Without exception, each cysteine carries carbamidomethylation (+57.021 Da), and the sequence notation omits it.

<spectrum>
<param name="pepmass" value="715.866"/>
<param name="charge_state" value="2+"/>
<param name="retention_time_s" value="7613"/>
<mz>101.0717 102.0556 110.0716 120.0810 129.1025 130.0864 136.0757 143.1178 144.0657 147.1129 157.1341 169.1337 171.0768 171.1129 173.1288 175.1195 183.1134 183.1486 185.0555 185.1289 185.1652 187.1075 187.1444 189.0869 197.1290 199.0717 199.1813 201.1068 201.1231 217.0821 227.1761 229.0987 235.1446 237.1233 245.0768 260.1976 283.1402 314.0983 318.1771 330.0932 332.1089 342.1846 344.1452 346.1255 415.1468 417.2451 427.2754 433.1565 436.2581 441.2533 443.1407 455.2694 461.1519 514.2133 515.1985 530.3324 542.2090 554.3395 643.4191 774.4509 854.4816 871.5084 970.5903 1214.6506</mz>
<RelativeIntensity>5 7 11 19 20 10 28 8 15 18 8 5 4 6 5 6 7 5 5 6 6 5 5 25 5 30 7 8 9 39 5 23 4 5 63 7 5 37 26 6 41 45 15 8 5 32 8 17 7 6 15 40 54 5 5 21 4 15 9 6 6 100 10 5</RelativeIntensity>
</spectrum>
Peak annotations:
ion	m/z
imm(E)	102.0556
y1-H2O	129.1025
y1-NH3	130.0864
y1	147.1129
internal-VP-CO	169.1337
a2	189.0869
internal-VP	197.1290
b2-H2O	199.0717
internal-IL-CO	199.1813
internal-PM-CO	201.1068
b2	217.0821
internal-IL	227.1761
internal-PM	229.0987
internal-DE	245.0768
b3-H2O	314.0983
y3	318.1771
b3	332.1089
internal-PMI	342.1846
internal-DEV	344.1452
internal-TDE	346.1255
y4	417.2451
a4	433.1565
y8++	436.2581
internal-VPMI	441.2533
b4-H2O	443.1407
internal-PMIL	455.2694
b4	461.1519
y5	530.3324
b5-H2O	542.2090
internal-PMILV	554.3395
y6	643.4191
y7	774.4509
y8-NH3	854.4816
y8	871.5084
y11	1214.6506
Potential peptides:
1) DTDEVPMILVGNK [leaning]
2) DTEDVPMILVGNK [doubtful]
More than one sequence is compatible with the scan.
Measured neutral mass: 1429.717 Da

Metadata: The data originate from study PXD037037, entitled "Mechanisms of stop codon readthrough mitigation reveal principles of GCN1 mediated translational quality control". Organisms in this study: Caenorhabditis elegans and Homo sapiens. The proteins were cleaved with trypsin. Mass spectrometer Q Exactive HF, fragmentation HCD.